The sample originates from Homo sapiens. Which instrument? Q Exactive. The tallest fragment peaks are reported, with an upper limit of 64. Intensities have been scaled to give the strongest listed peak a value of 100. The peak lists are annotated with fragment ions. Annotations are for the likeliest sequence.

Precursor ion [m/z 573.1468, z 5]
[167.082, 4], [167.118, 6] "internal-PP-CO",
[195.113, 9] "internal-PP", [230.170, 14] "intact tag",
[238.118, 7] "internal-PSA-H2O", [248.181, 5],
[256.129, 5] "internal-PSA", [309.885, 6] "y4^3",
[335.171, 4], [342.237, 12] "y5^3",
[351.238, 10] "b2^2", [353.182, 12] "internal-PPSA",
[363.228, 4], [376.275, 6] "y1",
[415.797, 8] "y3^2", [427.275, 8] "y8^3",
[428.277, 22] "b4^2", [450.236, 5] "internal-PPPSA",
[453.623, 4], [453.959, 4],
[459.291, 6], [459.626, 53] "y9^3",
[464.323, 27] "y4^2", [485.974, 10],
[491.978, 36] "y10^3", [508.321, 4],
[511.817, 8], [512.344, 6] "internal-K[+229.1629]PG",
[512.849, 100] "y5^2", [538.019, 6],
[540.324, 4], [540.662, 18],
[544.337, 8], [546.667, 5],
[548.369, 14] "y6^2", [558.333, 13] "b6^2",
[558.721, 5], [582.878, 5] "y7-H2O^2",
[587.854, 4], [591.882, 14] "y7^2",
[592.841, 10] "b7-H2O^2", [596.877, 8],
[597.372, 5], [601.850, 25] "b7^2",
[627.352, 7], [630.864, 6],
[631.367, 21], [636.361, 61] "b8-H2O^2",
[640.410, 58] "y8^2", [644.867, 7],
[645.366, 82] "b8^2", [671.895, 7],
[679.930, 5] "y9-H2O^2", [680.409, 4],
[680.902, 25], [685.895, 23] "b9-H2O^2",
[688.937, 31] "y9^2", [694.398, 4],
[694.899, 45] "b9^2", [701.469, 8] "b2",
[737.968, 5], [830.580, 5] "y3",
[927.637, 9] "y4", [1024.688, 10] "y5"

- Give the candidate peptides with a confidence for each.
  1. [+229.1629]-NK[+229.1629]PGPYSSVPPPSAPPPK[+229.1629]K[+229.1629]: secure

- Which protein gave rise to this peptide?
  Nucleolar and coiled-body phosphoprotein 1 (NOLC1, Q14978), residues 284 to 302.

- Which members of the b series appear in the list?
  b2, b4, b6, b7, b8 and b9.

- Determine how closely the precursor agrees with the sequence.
  The mass error is -0.4 ppm, as the calculated m/z is 573.1470.